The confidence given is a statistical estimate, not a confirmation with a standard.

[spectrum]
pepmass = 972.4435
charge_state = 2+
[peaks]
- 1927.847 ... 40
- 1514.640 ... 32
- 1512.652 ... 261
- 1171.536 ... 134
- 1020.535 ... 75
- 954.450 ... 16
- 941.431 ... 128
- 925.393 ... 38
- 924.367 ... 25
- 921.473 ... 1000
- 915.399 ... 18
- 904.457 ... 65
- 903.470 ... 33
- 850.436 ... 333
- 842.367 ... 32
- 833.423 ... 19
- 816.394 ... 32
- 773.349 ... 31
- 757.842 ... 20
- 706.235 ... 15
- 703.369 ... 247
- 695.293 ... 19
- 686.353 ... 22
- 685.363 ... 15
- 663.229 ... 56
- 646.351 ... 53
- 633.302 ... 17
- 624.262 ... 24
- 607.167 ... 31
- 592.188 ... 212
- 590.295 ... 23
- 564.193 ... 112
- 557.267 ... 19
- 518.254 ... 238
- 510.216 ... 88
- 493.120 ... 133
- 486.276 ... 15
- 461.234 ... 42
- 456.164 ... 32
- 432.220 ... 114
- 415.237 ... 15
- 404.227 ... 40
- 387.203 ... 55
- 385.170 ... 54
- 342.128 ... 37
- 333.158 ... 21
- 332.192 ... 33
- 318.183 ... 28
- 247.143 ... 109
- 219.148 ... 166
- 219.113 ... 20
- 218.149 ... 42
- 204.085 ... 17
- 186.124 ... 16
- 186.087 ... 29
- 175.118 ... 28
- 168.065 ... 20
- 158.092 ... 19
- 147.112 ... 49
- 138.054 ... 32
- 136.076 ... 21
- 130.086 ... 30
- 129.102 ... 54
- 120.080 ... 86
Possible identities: {"VFANPEDC[+47.9847]VAFGKGENAK": 0.90}
Formula: C83H126N22O30S
Mass error: -0.3 ppm
Cleavages seen: 14 of 17
From protein: Microsomal glutathione S-transferase 1 (MGST1, P10620)
Residues: 43-60
Species: Homo sapiens
Fragment matches:
ion	m/z
y9	921.47
y8	850.44
y14	1512.65
y7	703.37
y5	518.25
int(PEDC[+47.9847]V)	592.19
a2	219.15
y11	1171.54
int(PEDC[+47.9847])	493.12
b4	432.22
b2	247.14
imm(F)	120.08
y10	1020.54
y9-17	904.46
int(PEDC[+47.9847]VA)	663.23
y1-18	129.10
y6	646.35
y1	147.11
y4	461.23
y2	218.15
a4	404.23
int(PED)	342.13
y3	332.19
y9-18	903.47
b7	773.35
y1-17	130.09
int(AN)	186.09
b3	318.18
int(FA)	219.11
int(AN-28)	158.09
int(GK)	186.12
y7-18	685.36

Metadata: Sample origin: Homo sapiens. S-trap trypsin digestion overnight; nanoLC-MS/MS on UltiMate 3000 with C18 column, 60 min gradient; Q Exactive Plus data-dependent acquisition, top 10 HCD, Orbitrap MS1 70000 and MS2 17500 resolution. The sample was digested using trypsin. Note that fragments of known charge are reported as if singly charged.